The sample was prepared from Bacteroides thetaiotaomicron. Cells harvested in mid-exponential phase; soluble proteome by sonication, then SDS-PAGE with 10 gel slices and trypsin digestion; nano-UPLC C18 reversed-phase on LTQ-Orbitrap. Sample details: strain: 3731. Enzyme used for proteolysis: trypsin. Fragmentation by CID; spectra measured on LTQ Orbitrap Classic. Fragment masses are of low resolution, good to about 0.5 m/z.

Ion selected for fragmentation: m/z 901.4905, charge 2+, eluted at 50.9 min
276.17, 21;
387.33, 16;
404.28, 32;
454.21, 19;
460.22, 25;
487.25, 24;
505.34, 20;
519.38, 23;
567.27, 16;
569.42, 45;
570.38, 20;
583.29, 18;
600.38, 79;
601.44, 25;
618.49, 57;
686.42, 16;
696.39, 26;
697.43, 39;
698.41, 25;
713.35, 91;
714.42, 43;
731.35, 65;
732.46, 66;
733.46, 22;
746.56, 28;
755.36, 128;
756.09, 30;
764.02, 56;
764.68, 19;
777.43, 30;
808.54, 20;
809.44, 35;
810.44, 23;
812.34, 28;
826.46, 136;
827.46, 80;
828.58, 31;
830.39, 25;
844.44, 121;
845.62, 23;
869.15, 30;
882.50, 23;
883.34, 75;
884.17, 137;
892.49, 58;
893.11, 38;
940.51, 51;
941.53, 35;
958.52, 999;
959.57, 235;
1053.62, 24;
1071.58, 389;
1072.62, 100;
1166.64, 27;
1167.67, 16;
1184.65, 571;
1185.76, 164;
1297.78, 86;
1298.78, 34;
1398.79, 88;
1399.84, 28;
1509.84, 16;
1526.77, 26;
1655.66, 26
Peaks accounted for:
mz,ion
519.38,y4
732.46,y6
958.52,y8
1071.58,y9
1184.65,y10
1297.78,y11
1398.79,y12
1526.77,y13
764.02,y13^2
276.17,b2
404.28,b3
505.34,b4
731.35,b6
940.51,y8-18
1509.84,y13-17
487.25,b4-18
713.35,b6-18
826.46,b7-18
755.36,y13-18^2 or y13-17^2
844.44,b7 or y7-17
892.49,prec-18^2
733.46,y6 13C
959.57,y8 13C
1072.62,y9 13C
1185.76,y10 13C
1298.78,y11 13C
1399.84,y12 13C
Candidate peptides:
#1 FQQTILLPENVEKDK (very high, 99%)
Molecular formula: C81H132N20O26 | Theoretical neutral mass: 1800.9622 Da | Explained intensity: 74% | Bonds covered: 8 of 14 | Source protein: Hsp20/alpha crystallin family protein (DW011_06320, A0A0P0FDI3) | Position in protein: 96-110 | Protein's organism: Bacteroides thetaiotaomicron | Precursor neutral mass: 1800.966 Da | Residues the ladder does not order: F1-Q2, P8-E9, N10-V11, E12-K15